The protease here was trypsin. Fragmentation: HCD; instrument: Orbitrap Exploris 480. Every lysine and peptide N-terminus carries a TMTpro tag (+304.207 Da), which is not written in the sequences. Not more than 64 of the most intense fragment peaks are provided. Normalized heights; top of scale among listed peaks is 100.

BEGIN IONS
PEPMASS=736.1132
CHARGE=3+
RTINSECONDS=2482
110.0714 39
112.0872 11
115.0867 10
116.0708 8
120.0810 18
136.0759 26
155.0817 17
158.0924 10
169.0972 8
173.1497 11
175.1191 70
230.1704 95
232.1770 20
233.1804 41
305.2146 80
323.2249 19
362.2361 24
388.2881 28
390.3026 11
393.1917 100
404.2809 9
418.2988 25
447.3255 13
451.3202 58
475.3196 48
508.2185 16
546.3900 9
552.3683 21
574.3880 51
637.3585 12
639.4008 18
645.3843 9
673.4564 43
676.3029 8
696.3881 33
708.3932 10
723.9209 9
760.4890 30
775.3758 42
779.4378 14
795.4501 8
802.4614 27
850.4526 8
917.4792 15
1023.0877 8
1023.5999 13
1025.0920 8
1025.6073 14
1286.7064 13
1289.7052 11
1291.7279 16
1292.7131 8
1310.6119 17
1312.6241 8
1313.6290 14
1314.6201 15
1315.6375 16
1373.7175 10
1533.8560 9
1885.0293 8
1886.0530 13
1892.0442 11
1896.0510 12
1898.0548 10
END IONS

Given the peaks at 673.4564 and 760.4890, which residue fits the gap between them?
The gap equals 87.0326 and corresponds to serine (S), which has a residue mass of 87.0320.

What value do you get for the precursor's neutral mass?
Taking the proton mass 1.00728 off the m/z and then multiplying by 3 gives 2205.318 Da.

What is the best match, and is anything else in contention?
* GLVVSPKDYSTK, 99%

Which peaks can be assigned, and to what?
m/z 451.3202: y1
m/z 552.3683: y2
m/z 639.4008: y3
m/z 802.4614: y4
m/z 723.9209: y7++
m/z 362.2361: b1
m/z 475.3196: b2
m/z 574.3880: b3
m/z 673.4564: b4
m/z 760.4890: b5
m/z 447.3255: a2
m/z 546.3900: a3
m/z 645.3843: internal PKD
m/z 136.0759: imm. Y
m/z 305.2146: whole tag